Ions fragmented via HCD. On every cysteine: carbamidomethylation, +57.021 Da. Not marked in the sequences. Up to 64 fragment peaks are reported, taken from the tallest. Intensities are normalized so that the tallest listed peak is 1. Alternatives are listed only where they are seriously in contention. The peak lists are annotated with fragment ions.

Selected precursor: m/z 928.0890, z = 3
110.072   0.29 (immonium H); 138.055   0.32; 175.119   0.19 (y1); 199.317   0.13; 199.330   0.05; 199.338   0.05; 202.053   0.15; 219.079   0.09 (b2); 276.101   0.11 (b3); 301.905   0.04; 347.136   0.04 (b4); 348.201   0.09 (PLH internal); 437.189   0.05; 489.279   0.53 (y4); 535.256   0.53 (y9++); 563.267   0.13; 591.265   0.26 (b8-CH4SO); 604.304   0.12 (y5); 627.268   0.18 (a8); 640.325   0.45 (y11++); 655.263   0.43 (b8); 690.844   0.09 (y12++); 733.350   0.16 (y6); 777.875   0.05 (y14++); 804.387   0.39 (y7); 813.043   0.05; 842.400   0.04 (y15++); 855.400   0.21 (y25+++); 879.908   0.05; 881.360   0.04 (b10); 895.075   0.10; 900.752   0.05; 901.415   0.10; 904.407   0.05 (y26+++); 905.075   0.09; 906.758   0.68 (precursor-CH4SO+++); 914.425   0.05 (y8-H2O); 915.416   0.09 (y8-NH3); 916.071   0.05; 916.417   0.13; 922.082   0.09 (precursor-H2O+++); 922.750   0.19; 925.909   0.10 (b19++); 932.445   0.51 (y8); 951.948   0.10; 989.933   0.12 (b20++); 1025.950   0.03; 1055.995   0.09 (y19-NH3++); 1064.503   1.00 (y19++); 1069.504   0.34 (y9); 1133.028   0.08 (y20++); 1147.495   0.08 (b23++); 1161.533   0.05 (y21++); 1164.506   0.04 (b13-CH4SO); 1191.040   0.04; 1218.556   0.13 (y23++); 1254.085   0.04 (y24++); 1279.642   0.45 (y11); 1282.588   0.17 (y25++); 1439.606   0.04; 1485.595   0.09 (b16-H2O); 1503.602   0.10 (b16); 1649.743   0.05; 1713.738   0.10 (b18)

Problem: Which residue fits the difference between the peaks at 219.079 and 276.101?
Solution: The residue matching the gap of 57.022 is glycine (G), residue mass 57.021.

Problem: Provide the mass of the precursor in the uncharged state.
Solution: Mass (neutral) 2781.245 Da, computed as (m/z − 1.00728) × 3.

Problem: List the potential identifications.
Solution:
  AM[+15.9949]GAGGGHPEAFESSTPLHQAEDSQVR - near certain